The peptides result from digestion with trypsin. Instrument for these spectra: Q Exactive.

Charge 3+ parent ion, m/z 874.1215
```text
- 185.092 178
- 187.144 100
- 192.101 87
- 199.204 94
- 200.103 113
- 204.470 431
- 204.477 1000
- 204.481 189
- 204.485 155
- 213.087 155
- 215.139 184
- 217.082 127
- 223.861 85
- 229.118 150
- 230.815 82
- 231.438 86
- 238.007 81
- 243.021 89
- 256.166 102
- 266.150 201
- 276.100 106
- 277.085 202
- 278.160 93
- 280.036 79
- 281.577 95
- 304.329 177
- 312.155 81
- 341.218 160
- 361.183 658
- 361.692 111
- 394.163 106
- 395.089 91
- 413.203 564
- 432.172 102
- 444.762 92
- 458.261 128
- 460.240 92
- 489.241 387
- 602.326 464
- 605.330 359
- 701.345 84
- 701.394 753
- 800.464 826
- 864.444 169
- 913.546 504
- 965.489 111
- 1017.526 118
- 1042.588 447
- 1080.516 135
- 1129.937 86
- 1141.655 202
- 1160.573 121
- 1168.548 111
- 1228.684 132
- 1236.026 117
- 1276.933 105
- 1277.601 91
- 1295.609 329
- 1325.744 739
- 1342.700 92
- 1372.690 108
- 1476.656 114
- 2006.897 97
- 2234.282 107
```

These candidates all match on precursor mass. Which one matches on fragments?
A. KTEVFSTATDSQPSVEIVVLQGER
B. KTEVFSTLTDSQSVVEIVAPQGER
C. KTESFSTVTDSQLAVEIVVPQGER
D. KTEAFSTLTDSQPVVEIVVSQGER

A, peptide KTEVFSTATDSQPSVEIVVLQGER.

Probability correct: 99%
Fragment assignments: y3+ at 361.183; y4+ at 489.241; y5+ at 602.326; y6+ at 701.394; y7+ at 800.464; y8+ at 913.546; y9+ at 1042.588; y10+ at 1141.655; y11+ at 1228.684; y12+ at 1325.744; b4+ at 458.261; b5+ at 605.330; b8+ at 864.444; b9+ at 965.489; b10+ at 1080.516; b12+ at 1295.609; b12-H2O+ at 1277.601; internal-PS at 185.092; internal-TD at 217.082; internal-EV at 229.118; internal-VLQ at 341.218; internal-PSVE at 413.203; internal-TDSQ at 432.172